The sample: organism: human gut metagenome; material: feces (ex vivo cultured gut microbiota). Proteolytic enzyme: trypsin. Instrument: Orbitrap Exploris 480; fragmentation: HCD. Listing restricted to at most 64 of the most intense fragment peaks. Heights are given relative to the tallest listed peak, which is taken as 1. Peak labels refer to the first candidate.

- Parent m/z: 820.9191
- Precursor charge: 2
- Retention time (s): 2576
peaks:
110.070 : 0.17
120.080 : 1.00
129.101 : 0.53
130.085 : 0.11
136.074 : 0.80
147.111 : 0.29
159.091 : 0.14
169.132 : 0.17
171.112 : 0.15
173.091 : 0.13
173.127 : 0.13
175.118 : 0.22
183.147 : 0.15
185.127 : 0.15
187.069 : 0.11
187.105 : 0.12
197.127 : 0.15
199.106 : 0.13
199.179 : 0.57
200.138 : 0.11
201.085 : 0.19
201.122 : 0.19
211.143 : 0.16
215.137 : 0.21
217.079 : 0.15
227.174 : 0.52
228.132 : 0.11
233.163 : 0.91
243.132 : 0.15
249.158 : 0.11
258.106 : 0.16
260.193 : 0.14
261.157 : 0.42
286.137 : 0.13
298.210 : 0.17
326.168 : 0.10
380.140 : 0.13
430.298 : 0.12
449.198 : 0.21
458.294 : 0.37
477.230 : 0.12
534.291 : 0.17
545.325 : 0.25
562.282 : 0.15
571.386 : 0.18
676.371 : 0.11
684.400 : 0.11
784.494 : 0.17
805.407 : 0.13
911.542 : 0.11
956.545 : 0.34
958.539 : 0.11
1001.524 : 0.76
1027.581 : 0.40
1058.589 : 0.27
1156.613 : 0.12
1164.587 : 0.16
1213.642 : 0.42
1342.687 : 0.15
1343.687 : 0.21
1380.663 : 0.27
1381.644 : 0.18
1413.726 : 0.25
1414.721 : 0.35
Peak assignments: 120.080 = imm F, 233.163 = a2, 136.074 = imm Y, 1001.524 = y9, 129.101 = y1-H2O, 261.157 = b2, 458.294 = y4, 147.111 = y1, 1380.663 = y12, 545.325 = y5, 1164.587 = y10, 805.407 = y7, 380.140 = int(TDY), 477.230 = b4, 676.371 = y6, 130.085 = y1-NH3, 326.168 = int(PVE)
Peptide call: FITDYPVEMSPLTK
Certainty: high
Monoisotopic mass: 1639.8167 Da | Precursor mass error: +4.2 ppm | Observed mass: 1639.824 Da